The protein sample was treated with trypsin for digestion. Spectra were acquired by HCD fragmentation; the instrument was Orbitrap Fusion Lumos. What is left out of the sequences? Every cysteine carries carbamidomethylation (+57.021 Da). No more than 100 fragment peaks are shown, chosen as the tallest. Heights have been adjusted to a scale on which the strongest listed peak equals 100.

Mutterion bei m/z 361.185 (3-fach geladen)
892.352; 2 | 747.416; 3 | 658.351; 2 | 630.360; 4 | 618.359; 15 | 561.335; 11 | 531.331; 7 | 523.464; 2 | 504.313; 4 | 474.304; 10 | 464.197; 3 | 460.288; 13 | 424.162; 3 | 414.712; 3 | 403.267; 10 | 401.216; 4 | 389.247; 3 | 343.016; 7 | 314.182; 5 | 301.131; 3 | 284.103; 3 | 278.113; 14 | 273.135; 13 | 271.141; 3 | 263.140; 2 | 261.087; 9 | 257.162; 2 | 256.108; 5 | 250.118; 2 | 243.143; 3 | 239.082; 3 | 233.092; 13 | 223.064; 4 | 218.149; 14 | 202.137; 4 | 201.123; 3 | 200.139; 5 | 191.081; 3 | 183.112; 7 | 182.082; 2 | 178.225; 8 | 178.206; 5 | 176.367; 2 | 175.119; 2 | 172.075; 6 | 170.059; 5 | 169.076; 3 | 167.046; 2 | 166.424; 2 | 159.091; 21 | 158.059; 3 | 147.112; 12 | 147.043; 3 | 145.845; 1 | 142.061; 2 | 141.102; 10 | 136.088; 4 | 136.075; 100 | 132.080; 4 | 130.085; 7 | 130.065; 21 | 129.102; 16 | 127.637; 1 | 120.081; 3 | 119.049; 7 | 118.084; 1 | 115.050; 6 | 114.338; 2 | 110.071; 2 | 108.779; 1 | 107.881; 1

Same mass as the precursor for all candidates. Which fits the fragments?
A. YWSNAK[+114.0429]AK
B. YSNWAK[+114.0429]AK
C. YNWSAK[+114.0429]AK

Answer: C
The counts of b and y ions that match are 4 for A, 4 for B and 7 for C.

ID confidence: near certain, 99%
Peak identities: imm Y at 136.08, imm W at 159.09, y1-H2O at 129.10, y5 at 618.36, y2 at 218.15, b2 at 278.11, y3 at 460.29, int(NW-CO) at 273.14, y1 at 147.11, b2-NH3 at 261.09, y4 at 531.33, y1-NH3 at 130.09, int(AK[+114.0429]) at 314.18, y2-H2O at 200.14, int(SAK[+114.0429]) at 401.22, int(NW) at 301.13, b3 at 464.20, y2-NH3 at 201.12, a2 at 250.12